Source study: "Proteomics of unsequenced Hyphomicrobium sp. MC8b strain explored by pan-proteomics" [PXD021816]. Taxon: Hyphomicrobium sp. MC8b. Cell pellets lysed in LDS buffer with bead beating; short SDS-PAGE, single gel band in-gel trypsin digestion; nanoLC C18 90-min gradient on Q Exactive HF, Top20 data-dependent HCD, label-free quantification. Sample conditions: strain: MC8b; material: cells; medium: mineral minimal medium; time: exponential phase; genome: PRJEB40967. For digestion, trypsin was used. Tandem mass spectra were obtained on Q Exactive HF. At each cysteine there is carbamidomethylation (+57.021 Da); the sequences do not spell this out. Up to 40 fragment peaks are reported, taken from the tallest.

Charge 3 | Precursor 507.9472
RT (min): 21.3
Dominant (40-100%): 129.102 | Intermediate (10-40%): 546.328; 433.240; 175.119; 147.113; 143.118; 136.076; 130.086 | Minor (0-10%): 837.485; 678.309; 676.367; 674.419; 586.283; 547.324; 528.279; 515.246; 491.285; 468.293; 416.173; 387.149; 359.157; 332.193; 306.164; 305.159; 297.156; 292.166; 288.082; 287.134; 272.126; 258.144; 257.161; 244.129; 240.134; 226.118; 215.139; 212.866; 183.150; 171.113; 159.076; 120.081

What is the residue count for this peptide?
Residues: 14.

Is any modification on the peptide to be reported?
The answer is no.

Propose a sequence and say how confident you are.
1. AVKDGDVYKITGQK (prob. 99%)

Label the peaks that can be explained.
129.10: y1-H2O, 130.09: y1-NH3, 136.08: imm Y, 143.12: a2, 147.11: y1, 159.08: int TG, 171.11: b2, 215.14: int IT, 244.13: int KD, 257.16: y2-H2O, 258.14: y2-NH3, 272.13: int GDV, 287.13: int TGQ, 288.08: int DGD, 292.17: int YK, 332.19: y3, 387.15: int DGDV, 433.24: y4, 546.33: y5, 586.28: b6, 674.42: y6, 676.37: y12++, 837.49: y7

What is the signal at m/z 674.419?
The m/z 674.419 peak is y6, meaning the last 6 residues (KITGQK), charge 1+.

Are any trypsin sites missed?
2, C-terminal to K3 and K9.